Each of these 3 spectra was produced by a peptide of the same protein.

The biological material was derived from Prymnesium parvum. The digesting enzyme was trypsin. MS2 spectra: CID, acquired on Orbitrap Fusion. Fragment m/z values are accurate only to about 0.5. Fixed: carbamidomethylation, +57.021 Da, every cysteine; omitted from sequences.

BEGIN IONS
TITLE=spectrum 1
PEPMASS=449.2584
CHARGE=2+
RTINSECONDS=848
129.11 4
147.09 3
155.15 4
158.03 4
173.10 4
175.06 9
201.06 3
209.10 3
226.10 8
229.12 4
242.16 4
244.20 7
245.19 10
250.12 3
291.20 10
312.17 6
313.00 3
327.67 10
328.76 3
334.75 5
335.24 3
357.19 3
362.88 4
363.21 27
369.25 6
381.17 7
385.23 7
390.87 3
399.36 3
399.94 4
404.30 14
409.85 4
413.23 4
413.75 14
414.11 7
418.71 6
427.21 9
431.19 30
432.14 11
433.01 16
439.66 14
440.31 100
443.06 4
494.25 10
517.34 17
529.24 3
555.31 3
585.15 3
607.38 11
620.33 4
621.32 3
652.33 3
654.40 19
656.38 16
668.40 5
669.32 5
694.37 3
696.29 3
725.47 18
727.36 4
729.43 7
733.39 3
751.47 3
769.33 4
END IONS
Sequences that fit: {"ATAHILSGK": "99%"}
Interpreted peaks:
147.09  y1 +K
291.20  y3 +SG
404.30  y4 +L
517.34  y5 +I
654.40  y6 +H
327.67  y6(2+)
725.47  y7 +A
413.75  y8(2+) +T
173.10  b2 +AT
244.20  b3 +A
381.17  b4 +H
494.25  b5 +I
607.38  b6 +L
694.37  b7 +S
751.47  b8 +G
129.11  y1-H2O
155.15  b2-H2O
226.10  b3-H2O
733.39  b8-H2O
363.21  b4-H2O or y7(2+)
440.31  p-H2O(2+)

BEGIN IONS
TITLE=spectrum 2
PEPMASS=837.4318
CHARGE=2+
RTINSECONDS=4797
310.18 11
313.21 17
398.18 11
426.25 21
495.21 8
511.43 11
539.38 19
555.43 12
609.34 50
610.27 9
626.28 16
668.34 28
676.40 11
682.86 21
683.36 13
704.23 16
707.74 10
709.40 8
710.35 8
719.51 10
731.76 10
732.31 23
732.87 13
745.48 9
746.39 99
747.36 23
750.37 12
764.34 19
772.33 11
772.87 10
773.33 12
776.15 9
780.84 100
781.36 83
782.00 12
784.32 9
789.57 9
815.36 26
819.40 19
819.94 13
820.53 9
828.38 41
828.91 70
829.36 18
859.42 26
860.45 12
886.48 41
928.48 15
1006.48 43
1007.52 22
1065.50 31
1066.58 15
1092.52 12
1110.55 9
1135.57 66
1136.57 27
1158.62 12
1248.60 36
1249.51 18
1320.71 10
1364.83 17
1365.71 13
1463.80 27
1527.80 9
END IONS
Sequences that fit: {"IPGSAIEFIHNNAYK": "99%"}
Interpreted peaks:
310.18  y2 +YK
495.21  y4 +NA
609.34  y5 +N
746.39  y6 +H
859.42  y7 +I
1006.48  y8 +F
1135.57  y9 +E
1248.60  y10 +I
1463.80  y13 +GSA
732.31  y13(2+)
780.84  y14(2+) +P
426.25  b5
539.38  b6 +I
668.34  b7 +E
815.36  b8 +F
928.48  b9 +I
1065.50  b10 +H
1364.83  b13 +NNA
682.86  b13(2+)
1527.80  b14 +Y
764.34  b14(2+)
398.18  a5
828.91  p-H2O(2+)
610.27  y5 13C
747.36  y6 13C
860.45  y7 13C
1007.52  y8 13C
1066.58  b10 13C
1136.57  y9 13C
1249.51  y10 13C
1365.71  b13 13C

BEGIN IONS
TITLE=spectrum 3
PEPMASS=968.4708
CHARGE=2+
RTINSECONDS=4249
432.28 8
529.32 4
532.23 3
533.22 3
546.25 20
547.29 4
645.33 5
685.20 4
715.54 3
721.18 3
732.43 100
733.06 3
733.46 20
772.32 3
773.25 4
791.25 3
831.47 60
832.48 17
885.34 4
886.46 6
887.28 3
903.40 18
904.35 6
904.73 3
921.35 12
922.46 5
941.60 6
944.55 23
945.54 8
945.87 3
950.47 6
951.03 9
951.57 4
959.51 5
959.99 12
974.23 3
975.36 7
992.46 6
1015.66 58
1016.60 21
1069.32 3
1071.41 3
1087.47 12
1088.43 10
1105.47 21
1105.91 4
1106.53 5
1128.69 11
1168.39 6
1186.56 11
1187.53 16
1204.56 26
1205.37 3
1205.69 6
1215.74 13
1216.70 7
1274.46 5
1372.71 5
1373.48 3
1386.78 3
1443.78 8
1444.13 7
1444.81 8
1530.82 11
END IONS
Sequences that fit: {"CGSTSGGNSIAIVSVNGVEK": "99%"}
Interpreted peaks:
432.28  y4
546.25  y5 +N
645.33  y6 +V
732.43  y7 +S
831.47  y8 +V
944.55  y9 +I
1015.66  y10 +A
1128.69  y11 +I
1215.74  y12 +S
1386.78  y14 +GN
1443.78  y15 +G
1530.82  y16 +S
721.18  b8
921.35  b10 +SI
992.46  b11 +A
1105.47  b12 +I
1204.56  b13 +V
529.32  y5-NH3
532.23  b6-H2O
791.25  b9-NH3
903.40  b10-H2O
975.36  b11-NH3
1087.47  b12-H2O
1186.56  b13-H2O
1187.53  b13-NH3
1372.71  b15-H2O
959.51  p-H2O(2+)
547.29  y5 13C
832.48  y8 13C
922.46  b10 13C
945.54  y9 13C
1016.60  y10 13C
1205.37  b13 13C
1216.70  y12 13C

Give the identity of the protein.
Gfo/Idh/MocA-like oxidoreductase N-terminal domain-containing protein (AB1Y20_012097, A0AB34IR29).

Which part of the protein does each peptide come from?
IPGSAIEFIHNNAYK (223-237), CGSTSGGNSIAIVSVNGVEK (323-342), ATAHILSGK (384-392).

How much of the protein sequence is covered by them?
The peptides include 44 of the 425 residues of the protein (10%).